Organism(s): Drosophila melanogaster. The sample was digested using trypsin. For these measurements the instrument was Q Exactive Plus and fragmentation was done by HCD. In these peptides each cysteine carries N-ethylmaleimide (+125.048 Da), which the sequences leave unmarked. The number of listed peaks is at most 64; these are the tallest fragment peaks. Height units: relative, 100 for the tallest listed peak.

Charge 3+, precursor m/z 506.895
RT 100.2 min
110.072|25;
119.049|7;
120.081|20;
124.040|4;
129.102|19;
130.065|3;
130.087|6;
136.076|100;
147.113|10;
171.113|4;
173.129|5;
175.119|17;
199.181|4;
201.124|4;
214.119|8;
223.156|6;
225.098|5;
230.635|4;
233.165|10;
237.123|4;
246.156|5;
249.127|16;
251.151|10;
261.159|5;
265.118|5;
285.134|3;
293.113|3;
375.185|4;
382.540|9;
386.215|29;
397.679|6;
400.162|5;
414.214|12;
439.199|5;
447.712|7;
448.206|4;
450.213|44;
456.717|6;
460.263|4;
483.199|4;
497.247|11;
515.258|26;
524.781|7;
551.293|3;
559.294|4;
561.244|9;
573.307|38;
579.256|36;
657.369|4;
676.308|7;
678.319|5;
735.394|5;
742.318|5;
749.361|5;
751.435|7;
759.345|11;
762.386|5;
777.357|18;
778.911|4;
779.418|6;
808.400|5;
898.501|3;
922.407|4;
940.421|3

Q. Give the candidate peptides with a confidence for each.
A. YLHFDTYEGM[+15.9949]AR
Chance of being right: 99%

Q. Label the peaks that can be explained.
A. 110.072 (H immonium), 120.081 (F immonium), 136.076 (Y immonium), 175.119 (y1), 223.156 (internal LH-CO), 237.123 (internal TY-CO), 246.156 (y2), 251.151 (internal LH), 265.118 (internal TY), 285.134 (internal HF), 293.113 (internal YE), 386.215 (a3), 400.162 (internal HFD), 414.214 (b3), 450.213 (y4), 515.258 (y5-CH4SO), 561.244 (y5-H2O), 579.256 (y5), 676.308 (b5), 678.319 (y6-CH4SO), 742.318 (y6), 749.361 (a6), 759.345 (b6-H2O), 777.357 (b6), 922.407 (b7-H2O), 940.421 (b7)

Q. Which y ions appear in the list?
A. y1, y2, y4, y5 and y6.

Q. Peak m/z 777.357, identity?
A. m/z 777.357 is due to b6, that is, the first 6 residues (YLHFDT), charge 1+.

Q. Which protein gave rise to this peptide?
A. Transcription initiation factor TFIID subunit 5 (Taf5, P49846), residues 238 to 249.